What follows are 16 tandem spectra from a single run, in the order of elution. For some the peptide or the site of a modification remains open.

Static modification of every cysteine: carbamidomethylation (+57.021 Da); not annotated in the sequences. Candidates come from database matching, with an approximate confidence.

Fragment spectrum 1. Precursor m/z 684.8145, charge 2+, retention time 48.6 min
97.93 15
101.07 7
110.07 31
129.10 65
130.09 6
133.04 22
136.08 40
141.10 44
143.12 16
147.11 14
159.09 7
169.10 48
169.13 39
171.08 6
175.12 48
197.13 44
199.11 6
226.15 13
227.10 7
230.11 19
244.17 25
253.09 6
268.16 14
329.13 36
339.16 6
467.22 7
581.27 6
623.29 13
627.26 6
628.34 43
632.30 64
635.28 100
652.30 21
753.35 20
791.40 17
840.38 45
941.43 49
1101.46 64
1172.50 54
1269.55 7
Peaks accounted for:
175.12 y1 +R
467.22 y3 +YE
652.30 y5 +GQ
753.35 y6 +T
840.38 y7 +S
941.43 y8 +T
1101.46 y9 +C
1172.50 y10 +A
1269.55 y11 +P
635.28 y11^2
197.13 b2 +VP
268.16 b3 +A
169.13 a2
141.10 int. PA-CO
169.10 int. PA
329.13 int. PAC
101.07 immonium Q
133.04 immonium C(cam)
136.08 immonium Y
Possible identities:
* VPACTSTGQYER 99%
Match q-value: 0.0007

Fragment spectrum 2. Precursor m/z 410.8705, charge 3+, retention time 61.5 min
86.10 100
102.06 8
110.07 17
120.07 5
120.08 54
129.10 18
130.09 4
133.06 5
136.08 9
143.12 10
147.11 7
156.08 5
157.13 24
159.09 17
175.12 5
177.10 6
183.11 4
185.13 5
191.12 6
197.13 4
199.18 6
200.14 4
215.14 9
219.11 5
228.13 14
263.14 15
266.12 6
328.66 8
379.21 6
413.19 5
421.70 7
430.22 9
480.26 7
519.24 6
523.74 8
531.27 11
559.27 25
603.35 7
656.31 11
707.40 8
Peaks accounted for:
175.12 y1 +R
656.31 y5
328.66 y5^2
421.70 y6^2 +W
523.74 y8^2 +GF
185.13 b2 +AL
413.19 y6-NH3^2
157.13 a2
86.10 immonium L/I
102.06 immonium E
110.07 immonium H
120.08 immonium F
159.09 immonium W
Possible identities:
* ALGFWHEQSR 35%
* AIGFWHEQSR 35%

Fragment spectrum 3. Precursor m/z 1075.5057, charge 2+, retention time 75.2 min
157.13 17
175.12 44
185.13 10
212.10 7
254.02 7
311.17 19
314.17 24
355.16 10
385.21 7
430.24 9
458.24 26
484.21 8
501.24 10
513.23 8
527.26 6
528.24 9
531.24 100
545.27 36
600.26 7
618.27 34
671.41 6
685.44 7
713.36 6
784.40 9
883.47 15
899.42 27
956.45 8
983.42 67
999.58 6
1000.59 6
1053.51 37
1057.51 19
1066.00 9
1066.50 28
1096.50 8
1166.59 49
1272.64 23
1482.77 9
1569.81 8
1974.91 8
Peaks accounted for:
175.12 y1 +R
501.24 y4 +PND
956.45 y8
1053.51 y9 +P
527.26 y9^2
1166.59 y10 +I
983.42 b8
1096.50 b9 +I
1974.91 b17
484.21 y4-NH3
1066.00 p-H2O^2
1066.50 p-NH3^2
311.17 int. VNP
Possible identities:
* GRNTYEFDIPQNVNPNDR selected as M+1 90%
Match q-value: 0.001

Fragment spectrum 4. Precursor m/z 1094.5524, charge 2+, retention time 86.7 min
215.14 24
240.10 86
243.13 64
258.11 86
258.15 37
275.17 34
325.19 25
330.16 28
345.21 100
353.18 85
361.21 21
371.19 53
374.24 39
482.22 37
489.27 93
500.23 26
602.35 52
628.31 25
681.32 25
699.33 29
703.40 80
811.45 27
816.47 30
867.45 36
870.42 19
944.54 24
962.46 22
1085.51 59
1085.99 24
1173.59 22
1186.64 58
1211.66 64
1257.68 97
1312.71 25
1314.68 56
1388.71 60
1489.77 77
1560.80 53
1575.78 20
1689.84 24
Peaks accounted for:
811.45 y7
1314.68 y11
215.14 b2 +LT
330.16 b3 +D
1085.51 b10
962.46 b17-H2O^2
Possible identities:
* LTDIDVTDPDKYPHMLSVK selected as M+1 60%

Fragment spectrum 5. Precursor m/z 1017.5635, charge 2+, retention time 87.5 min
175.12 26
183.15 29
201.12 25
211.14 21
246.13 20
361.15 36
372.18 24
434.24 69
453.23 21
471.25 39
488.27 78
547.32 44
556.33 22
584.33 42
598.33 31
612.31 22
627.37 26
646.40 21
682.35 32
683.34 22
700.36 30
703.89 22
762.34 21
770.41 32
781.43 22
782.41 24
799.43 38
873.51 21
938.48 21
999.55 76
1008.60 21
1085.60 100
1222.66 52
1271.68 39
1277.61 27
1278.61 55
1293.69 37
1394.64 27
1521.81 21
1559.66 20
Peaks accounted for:
175.12 y1 +R
873.51 y7
1085.60 y9 +PD
1222.66 y10 +H
1293.69 y11 +A
703.89 y12^2 +I
1521.81 y13 +D
627.37 b6
Possible identities:
* LLTAIDIAHPDKIEQLSR selected as M+1 90%
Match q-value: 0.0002

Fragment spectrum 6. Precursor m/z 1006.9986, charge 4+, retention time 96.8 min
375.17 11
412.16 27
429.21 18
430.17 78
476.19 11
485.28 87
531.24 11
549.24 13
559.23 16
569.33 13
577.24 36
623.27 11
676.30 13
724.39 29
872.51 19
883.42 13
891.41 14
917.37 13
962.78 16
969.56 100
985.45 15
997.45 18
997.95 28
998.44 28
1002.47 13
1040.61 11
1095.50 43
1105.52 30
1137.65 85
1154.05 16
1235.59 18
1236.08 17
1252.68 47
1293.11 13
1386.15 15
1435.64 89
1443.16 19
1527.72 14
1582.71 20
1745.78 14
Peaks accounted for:
872.51 y8
969.56 y9 +P
485.28 y9^2
1137.65 y11 +PA
569.33 y11^2
1252.68 y12 +D
429.21 b3 +IEW
1105.52 b18^2
1154.05 b19^2 +P
1443.16 b24^2
375.17 int. NPY
676.30 int. PYNSVD
Possible identities:
* IEWLQTQKDDEKDHLSENPYNSVDPAPPSIITDVK selected as M+3 80%
* IEWLQTQKDDEKDHLSENPYN(deam)SVDPAPPSIITDVK selected as M+2 10%

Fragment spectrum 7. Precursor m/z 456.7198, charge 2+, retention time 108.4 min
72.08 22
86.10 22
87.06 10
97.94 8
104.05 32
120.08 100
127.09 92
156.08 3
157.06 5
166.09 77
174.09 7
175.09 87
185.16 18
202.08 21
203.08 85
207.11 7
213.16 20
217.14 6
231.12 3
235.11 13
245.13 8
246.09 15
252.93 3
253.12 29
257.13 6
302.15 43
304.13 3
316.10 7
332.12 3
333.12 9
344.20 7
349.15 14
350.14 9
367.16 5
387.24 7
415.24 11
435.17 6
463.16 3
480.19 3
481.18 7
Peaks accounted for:
166.09 y1 +F
253.12 y2 +S
367.16 y3 +N
203.08 b2 +AM
302.15 b3 +V
415.24 b4 +I
235.11 y2-H2O
349.15 y3-H2O
350.14 y3-NH3
480.19 y4-H2O
481.18 y4-NH3
175.09 a2
387.24 a4
174.09 int. NS-CO
185.16 int. VI-CO
202.08 int. NS
213.16 int. VI
217.14 int. IM-CO
231.12 int. MV
245.13 int. IM
246.09 int. MN
333.12 int. MNS
344.20 int. MVI
72.08 immonium V
86.10 immonium L/I
87.06 immonium N
104.05 immonium M
120.08 immonium F
Possible identities:
* AMVIMNSF 99%
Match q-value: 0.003

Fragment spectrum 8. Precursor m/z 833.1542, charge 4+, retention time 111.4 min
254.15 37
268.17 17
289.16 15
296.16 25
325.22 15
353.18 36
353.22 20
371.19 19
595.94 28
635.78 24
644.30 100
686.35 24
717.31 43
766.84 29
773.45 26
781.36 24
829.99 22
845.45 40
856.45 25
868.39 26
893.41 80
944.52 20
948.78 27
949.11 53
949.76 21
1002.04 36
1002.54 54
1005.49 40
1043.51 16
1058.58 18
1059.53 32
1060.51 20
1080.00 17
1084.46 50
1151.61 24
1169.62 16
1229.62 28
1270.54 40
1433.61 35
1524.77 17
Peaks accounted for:
289.16 y3 +GGR
644.30 y6 +PEE
781.36 y7 +H
868.39 y8 +S
1084.46 y10 +SE
1270.54 y11 +W
635.78 y11^2
1433.61 y12 +Y
717.31 y12^2
766.84 y13^2 +V
893.41 y16^2 +PGV
595.94 y16^3
1080.00 y19^2 +PFE
948.78 y25^3
1005.49 y27^3 +GL
371.19 b4
1169.62 b11
296.16 b3-H2O
353.18 b4-H2O
1151.61 b11-H2O
1524.77 b14-H2O
254.15 int. PGV
353.22 int. PGVV
949.11 y25^3 M+1
Possible identities:
* EAIGLSEVRVDPFEPGVVYWSESHPEEGGR selected as M+2 90%
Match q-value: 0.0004

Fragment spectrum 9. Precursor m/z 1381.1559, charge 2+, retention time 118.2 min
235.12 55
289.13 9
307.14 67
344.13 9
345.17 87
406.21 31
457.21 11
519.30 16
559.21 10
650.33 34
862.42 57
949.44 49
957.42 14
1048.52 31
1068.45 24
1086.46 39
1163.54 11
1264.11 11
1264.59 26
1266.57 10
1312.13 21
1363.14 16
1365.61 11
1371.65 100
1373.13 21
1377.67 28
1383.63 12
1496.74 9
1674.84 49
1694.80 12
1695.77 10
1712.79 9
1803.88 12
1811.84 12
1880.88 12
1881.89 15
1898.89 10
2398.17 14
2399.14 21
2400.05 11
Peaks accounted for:
307.14 y2 +CK
406.21 y3 +V
519.30 y4 +L
650.33 y5 +M
862.42 y7 +PD
949.44 y8 +S
1048.52 y9 +V
1163.54 y10 +D
1264.59 y11 +T
1377.67 y12 +L
1674.84 y15 +PTV
1803.88 y16 +E
1312.13 y23^2
235.12 b2 +HP
957.42 b8
1086.46 b9 +E
1383.63 b12 +PTV
1712.79 b15 +LTD
1811.84 b16 +V
1898.89 b17 +S
289.13 y2-H2O
345.17 b3-H2O
1068.45 b9-H2O
1365.61 b12-H2O
1695.77 b15-NH3
1880.88 b17-H2O
1371.65 p-H2O^2
344.13 int. PDM
457.21 int. PDML
1881.89 b17-H2O M+1
Possible identities:
* HPQGENFFEPTVLTDVSPDMLVCK selected as M+1 99%
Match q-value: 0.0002

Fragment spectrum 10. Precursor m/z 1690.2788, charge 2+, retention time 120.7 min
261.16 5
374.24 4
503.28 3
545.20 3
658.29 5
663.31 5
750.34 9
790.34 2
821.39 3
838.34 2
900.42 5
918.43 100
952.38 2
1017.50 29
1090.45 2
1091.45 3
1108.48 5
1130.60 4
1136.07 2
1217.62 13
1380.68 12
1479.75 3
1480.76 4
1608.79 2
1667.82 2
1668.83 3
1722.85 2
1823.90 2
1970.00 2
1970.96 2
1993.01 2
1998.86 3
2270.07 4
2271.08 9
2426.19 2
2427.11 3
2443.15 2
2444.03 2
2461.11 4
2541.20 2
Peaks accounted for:
261.16 y3 +GGK
374.24 y4 +L
503.28 y5 +E
663.31 y6 +C
750.34 y7 +S
821.39 y8 +A
918.43 y9 +P
1017.50 y10 +V
1130.60 y11 +I
1217.62 y12 +S
1380.68 y13 +Y
1479.75 y14 +V
1608.79 y15 +Q(deam)
1722.85 y16 +N
1823.90 y17 +T
1970.96 y18 +F
2271.08 y21 +GQD
2427.11 y23 +GV
2541.20 y24 +N
838.34 b8
952.38 b9 +N
1108.48 b11 +GV
1998.86 b19
2461.11 b23
900.42 y9-H2O
1090.45 b11-H2O
1091.45 b11-NH3
545.20 int. PASCE
658.29 int. PASCEL
1480.76 y14 M+1
Possible identities:
* YGASGECINGVGQDFTNQ(deam)VYSIVPASCELGGK selected as M+1 70%
* YGASGECINGVGQDFTN(deam)QVYSIVPASCELGGK selected as M+1 15%

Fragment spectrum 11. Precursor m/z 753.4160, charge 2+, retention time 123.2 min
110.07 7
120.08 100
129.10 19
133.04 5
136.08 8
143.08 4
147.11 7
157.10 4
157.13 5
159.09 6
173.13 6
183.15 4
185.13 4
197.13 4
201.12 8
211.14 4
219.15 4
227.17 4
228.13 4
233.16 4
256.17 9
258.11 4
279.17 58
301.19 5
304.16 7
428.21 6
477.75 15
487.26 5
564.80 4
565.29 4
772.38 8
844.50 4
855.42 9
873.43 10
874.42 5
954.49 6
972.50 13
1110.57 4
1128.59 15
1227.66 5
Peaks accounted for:
279.17 y2 +FL
143.08 b2 +AA
258.11 b3 +D
487.26 b5 +KT
772.38 b8 +DGL
873.43 b9 +T
972.50 b10 +V
1128.59 b12 +VG
564.80 b12^2
1227.66 b13 +V
855.42 b9-H2O
428.21 b9-H2O^2
954.49 b10-H2O
477.75 b10-H2O^2
1110.57 b12-H2O
129.10 int. VG-CO
157.10 int. VG
173.13 int. TV-CO
201.12 int. TV
256.17 int. VVG
304.16 int. GVF
120.08 immonium F
Possible identities:
* AADKTDGLTVVGVFL 99%
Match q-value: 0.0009

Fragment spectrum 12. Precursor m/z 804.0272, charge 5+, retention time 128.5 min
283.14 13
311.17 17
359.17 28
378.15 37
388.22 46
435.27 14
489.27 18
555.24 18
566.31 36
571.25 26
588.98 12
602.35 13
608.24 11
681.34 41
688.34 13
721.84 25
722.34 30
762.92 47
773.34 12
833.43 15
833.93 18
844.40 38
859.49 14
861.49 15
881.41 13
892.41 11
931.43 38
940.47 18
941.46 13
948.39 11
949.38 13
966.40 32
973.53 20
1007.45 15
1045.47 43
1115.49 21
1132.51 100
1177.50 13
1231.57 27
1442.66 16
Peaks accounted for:
388.22 y4
489.27 y5 +T
602.35 y6 +L
859.49 y9 +GSL
973.53 y10 +N
762.92 y16^2
311.17 b3 +NPV
555.24 b5 +DE
833.43 b15^2
940.47 b17^2 +VD
283.14 int. PGQ
Possible identities:
* NPVDEPPVNKELVYAVDAAAAEPVPGQGLVNGSLLTPSGK selected as M+3 90%
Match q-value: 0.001

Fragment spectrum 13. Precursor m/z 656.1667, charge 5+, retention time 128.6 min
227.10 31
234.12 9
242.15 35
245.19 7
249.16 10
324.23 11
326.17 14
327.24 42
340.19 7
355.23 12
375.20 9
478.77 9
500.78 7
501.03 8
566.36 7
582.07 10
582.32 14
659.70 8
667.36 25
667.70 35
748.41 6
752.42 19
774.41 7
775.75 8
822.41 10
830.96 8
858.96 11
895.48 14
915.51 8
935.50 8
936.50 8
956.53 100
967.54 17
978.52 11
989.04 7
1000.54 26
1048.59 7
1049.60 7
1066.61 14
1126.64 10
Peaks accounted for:
748.41 y6
774.41 y14^2
830.96 y15^2 +L
895.48 y16^2 +E
1000.54 y18^2 +PL
667.36 y18^3
775.75 y21^3 +PEV
667.70 y18^3 M+1
Possible identities:
* VVPLLLEGEPEVPLELDSALKDAVHLDHVK selected as M+2 60%

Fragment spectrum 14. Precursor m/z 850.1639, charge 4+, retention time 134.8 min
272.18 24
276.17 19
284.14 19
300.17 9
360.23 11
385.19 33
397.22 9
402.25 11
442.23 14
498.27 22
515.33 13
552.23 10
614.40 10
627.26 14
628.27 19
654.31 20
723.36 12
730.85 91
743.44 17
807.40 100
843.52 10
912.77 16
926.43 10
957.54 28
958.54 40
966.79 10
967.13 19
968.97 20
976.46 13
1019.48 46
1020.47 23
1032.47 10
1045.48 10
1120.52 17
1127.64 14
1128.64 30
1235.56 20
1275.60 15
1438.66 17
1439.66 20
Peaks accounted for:
276.17 y2 +TR
807.40 y7
1019.48 y9 +PD
1120.52 y10 +T
1235.56 y11 +D
730.85 y13^2 +PK
926.43 y16^2 +FED
966.79 y26^3
385.19 b3 +TPW
498.27 b4 +L
723.36 b13^2
272.18 int. WL-CO
284.14 int. PW
300.17 int. WL
397.22 int. PWL
442.23 int. PKDT
654.31 int. PKDTPD
967.13 y26^3 M+1
Possible identities:
* TPWLYSGVGSFLHVFEDPKDTPDPTFGETR selected as M+2 90%
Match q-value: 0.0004

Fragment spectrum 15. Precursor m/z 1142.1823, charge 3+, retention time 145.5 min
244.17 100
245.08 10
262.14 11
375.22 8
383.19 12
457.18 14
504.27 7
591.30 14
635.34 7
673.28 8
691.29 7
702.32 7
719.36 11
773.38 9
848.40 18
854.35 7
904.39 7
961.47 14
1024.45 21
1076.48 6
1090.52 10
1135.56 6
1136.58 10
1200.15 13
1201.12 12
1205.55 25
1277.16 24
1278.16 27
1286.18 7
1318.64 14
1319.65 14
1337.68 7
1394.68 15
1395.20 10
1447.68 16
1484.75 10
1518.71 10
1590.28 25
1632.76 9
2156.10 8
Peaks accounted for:
262.14 y2 +DK
375.22 y3 +I
504.27 y4 +E
591.30 y5 +S
719.36 y6 +Q
848.40 y7 +E
961.47 y8 +L
1090.52 y9 +E
1205.55 y10 +D
1318.64 y11 +L
1447.68 y12 +E
1518.71 y13 +A
1632.76 y14 +N
773.38 b8
1076.48 b11 +GMD
702.32 y6-NH3
383.19 b4-H2O
244.17 a3
245.08 int. DE
1319.65 y11 M+1
Possible identities:
* AISEPAGFGMDIDEDELNAELDELEQSEIDK selected as M+2 98%
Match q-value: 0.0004

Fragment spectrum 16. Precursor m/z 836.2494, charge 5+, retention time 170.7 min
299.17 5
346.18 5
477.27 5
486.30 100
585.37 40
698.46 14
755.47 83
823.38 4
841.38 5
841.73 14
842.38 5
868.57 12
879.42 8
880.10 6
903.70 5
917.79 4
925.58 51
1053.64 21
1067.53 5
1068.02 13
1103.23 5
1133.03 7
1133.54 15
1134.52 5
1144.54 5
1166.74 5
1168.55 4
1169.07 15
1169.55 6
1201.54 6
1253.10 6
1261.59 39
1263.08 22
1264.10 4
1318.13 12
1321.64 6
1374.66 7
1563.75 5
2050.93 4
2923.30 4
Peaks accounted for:
486.30 y4
585.37 y5 +V
698.46 y6 +L
755.47 y7 +G
868.57 y8 +L
925.58 y9 +G
1053.64 y10 +Q
1166.74 y11 +I
477.27 b4
1321.64 b12
1563.75 b14 +LE
1067.53 b19^2
1133.03 b20^2 +M
1168.55 b21^2 +A
1261.59 b23^2 +EG
841.38 b23^3
1318.13 b24^2 +L
1374.66 b25^2 +L
346.18 b3-H2O
1253.10 b23-NH3^2
299.17 int. IQG
841.73 b23^3 M+1
Possible identities:
* YSILKPDCGTSVLEEKPDTMAEGLLLFIQGLGLVPTLR selected as M+3 90%
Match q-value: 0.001

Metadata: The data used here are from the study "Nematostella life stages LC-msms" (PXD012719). Species: Nematostella vectensis. The proteins were cleaved with trypsin. Mass spectrometer: Q Exactive. Fragmentation method: HCD.